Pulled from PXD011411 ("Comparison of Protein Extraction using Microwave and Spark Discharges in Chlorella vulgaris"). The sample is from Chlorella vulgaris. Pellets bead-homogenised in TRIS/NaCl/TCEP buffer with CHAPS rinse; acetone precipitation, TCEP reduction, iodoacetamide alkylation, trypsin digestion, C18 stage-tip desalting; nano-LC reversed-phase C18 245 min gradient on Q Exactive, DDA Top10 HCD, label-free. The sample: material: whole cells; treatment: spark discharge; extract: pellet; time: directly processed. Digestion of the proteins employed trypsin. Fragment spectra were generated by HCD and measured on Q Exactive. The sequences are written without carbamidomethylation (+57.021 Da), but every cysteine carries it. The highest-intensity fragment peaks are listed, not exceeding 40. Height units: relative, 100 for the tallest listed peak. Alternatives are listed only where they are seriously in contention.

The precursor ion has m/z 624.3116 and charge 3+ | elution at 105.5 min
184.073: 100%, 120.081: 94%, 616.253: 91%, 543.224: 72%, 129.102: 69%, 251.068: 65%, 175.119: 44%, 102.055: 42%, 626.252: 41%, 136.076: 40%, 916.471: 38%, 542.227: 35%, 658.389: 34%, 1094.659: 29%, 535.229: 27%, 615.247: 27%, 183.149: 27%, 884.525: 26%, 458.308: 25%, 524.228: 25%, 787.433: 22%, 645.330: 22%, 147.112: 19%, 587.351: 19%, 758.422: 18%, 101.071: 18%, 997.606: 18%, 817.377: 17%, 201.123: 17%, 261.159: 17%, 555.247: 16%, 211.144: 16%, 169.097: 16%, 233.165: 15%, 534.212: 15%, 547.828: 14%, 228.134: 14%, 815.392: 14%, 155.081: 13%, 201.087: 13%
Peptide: ADEQAAAAAGVEEAEAIVR [90%]
Cleavages seen: 6 of 18 | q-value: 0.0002 | Source protein: Uncharacterized protein (D9Q98_001390, A0A9D4U1R7) | Organism: Chlorella vulgaris
Labelled peaks:
mz,ion
175.119,y(1)+
102.055,immonium E
916.471,y(8)+
658.389,y(6)+
458.308,y(4)+
787.433,y(7)+
587.351,y(5)+
101.071,immonium Q